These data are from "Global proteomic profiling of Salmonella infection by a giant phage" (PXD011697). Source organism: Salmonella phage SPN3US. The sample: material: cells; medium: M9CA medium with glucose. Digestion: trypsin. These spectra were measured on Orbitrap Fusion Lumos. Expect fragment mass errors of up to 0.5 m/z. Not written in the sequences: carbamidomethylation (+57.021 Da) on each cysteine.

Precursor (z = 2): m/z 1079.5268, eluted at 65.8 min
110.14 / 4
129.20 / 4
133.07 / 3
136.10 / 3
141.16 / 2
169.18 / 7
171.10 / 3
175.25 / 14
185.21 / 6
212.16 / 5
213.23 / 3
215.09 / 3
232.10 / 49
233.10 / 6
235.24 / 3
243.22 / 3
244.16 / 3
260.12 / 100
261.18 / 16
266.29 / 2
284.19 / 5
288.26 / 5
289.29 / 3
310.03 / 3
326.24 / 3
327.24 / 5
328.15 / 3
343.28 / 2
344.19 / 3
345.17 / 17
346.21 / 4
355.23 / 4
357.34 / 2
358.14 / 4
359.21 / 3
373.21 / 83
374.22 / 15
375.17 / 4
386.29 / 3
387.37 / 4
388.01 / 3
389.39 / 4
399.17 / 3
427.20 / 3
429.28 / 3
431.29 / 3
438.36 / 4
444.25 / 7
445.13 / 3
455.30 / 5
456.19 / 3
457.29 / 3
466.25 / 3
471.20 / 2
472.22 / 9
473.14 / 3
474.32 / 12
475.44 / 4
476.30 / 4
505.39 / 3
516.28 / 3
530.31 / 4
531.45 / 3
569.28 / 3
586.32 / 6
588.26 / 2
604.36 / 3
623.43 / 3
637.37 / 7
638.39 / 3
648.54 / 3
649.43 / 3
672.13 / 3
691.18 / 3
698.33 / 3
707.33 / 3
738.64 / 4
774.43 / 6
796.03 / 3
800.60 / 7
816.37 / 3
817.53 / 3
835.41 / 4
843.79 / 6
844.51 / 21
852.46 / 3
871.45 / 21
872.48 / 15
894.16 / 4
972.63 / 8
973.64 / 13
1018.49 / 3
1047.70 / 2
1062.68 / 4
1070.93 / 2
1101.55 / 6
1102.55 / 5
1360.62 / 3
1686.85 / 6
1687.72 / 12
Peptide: CVIVPNDQMETPHYSVLR
Assignment confidence: 99%
Other contenders: none in contention
PTMs: only the fixed ones | Elemental formula: C93H148N26O29S2 | Matched intensity: 59% | Bonds covered: 14 of 17
Peak identities:
110.14  imm H
133.07  a1
136.10  imm Y
175.25  y1
232.10  a2
260.12  b2
288.26  y2
345.17  a3
355.23  b3-H2O
373.21  b3
374.22  b3 13C
387.37  y3
444.25  a4
457.29  y4-NH3
472.22  b4
473.14  b4 13C
474.32  y4
475.44  y4 13C
569.28  b5
637.37  y5
638.39  y5 13C
774.43  y6
871.45  y7
872.48  y7 13C
972.63  y8
1101.55  y9
1102.55  y9 13C
1360.62  y11
1686.85  y14